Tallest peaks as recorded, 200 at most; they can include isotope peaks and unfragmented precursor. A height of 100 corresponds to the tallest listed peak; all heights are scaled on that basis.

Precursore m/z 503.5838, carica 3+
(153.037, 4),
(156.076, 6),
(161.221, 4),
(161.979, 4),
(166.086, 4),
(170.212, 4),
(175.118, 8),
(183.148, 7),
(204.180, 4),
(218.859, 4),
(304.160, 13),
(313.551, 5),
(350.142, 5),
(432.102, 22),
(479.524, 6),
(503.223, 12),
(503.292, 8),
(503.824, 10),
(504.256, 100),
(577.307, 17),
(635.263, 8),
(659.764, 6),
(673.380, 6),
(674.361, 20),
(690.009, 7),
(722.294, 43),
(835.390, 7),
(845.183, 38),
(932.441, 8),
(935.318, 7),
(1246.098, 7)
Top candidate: KPDHVPISSEDER
Probability correct: 99%
Also possible: none found
Modified residues: none; Elemental formula: C63H101N19O24; Mass error: +1.9 ppm; Explained intensity: 31%; Backbone bonds with an ion: 6 of 12; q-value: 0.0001; Protein match: Ubiquitin-like modifier-activating enzyme 6 (UBA6, A0AVT1); Location: 810-822; Protein's organism: Homo sapiens; Stretches of unproven order: K1-V5, S9-D11
Assignments: 175.12 = y1 +R; 304.16 = y2 +E; 635.26 = y5 +SED; 722.29 = y6 +S; 835.39 = y7 +I; 932.44 = y8 +P; 577.31 = b5; 674.36 = b6 +P

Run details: Species of origin: Homo sapiens. Experimental condition: strain: HCT116; material: cells; treatment: doxorubicin and biotin; dose: doxorubicin 1 µM; biotin 50 µM; time: 24 h; medium: McCoy's 5A with dialyzed FBS; extract: streptavidin enrichment of biotinylated proteins. Proteins were proteolysed with trypsin. Acquired on Q Exactive. Where isotope peaks gave a fragment's charge, it was converted to its singly charged m/z.